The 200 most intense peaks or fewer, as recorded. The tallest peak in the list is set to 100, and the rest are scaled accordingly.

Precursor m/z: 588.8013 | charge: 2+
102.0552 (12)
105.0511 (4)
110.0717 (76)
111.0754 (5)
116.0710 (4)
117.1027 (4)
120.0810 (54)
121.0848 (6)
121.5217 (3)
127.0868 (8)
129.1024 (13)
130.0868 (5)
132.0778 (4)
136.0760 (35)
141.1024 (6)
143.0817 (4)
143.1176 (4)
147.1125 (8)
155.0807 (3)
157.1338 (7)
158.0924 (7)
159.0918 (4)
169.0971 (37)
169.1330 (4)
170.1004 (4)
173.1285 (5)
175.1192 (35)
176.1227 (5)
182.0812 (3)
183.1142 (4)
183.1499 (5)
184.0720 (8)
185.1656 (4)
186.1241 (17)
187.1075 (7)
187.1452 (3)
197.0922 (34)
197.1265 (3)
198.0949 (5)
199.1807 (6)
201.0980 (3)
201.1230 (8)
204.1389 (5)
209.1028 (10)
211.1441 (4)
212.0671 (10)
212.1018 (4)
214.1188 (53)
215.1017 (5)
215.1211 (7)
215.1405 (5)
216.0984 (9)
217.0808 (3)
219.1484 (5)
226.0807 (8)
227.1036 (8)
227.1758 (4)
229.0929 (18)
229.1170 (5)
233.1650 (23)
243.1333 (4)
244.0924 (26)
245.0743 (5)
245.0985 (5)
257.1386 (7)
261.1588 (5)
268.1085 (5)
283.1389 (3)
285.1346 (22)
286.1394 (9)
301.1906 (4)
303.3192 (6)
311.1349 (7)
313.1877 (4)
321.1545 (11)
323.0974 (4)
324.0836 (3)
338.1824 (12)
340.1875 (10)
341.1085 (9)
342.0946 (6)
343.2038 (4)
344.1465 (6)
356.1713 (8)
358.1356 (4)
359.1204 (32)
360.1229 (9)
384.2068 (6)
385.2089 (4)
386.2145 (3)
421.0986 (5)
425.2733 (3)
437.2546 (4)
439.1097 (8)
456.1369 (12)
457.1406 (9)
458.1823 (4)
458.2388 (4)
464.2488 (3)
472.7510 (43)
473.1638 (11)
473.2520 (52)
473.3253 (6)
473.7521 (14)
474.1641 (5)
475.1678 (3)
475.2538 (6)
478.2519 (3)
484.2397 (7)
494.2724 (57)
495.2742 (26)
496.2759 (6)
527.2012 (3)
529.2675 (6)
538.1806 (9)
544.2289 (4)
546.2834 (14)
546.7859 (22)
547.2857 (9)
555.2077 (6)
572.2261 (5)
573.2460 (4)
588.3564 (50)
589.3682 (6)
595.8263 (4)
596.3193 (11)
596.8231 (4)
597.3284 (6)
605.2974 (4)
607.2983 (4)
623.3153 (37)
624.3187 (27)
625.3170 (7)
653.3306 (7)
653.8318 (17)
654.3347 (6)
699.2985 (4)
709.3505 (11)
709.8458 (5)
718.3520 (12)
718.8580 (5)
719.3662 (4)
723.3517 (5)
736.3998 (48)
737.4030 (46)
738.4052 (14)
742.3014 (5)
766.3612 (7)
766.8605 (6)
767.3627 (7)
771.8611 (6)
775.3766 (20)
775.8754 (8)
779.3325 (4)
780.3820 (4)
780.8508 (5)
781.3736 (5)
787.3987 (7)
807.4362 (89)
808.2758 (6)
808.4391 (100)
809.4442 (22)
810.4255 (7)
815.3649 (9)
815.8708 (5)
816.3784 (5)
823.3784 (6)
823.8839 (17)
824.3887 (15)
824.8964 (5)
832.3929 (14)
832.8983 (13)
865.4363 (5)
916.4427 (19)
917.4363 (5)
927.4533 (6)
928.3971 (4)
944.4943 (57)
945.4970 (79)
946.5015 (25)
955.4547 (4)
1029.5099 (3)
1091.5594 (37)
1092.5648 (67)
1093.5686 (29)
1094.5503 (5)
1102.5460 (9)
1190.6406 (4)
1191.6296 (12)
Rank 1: FLEW[Trp->Kynurenin]ISSYK 0.40
Peak labels:
- 147.1125: y1
- 484.2397: y4
- 787.3987: y6
- 916.4427: y7
- 261.1588: b2
- 129.1024: y1-18
- 130.0868: y1-17
- 233.1650: a2
- 102.0552: imm(E)
- 120.0810: imm(F)
- 136.0760: imm(Y)
- 159.0918: imm(W)
- 121.0848: imm(F) 13C

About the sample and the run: The peptides result from digestion with trypsin. These are HCD spectra.